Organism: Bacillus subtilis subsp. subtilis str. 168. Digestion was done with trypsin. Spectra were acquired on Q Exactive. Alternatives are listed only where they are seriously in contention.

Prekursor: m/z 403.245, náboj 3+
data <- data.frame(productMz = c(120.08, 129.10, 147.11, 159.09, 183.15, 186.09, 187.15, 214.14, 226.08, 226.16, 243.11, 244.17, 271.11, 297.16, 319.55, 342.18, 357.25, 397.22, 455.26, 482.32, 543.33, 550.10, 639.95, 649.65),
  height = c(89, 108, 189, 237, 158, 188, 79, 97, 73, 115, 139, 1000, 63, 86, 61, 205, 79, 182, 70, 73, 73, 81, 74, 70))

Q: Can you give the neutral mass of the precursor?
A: Computed: 1206.713 Da. Method: (m/z − 1.00728) × 3.

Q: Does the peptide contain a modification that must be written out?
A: No, nothing to report.

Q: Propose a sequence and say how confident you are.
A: VGQGLPLWLPK (0.99)

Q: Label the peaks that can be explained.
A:
m/z 244.17: y2
m/z 159.09: imm(W)
m/z 342.18: b4
m/z 147.11: y1
m/z 186.09: int. GQ
m/z 397.22: int. PLW
m/z 243.11: int. GQG
m/z 226.16: y2-H2O
m/z 129.10: a2
m/z 357.25: y3
m/z 543.33: y4
m/z 455.26: b5

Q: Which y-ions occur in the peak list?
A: y1, y2, y3 and y4.

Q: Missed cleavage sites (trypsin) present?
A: No, none.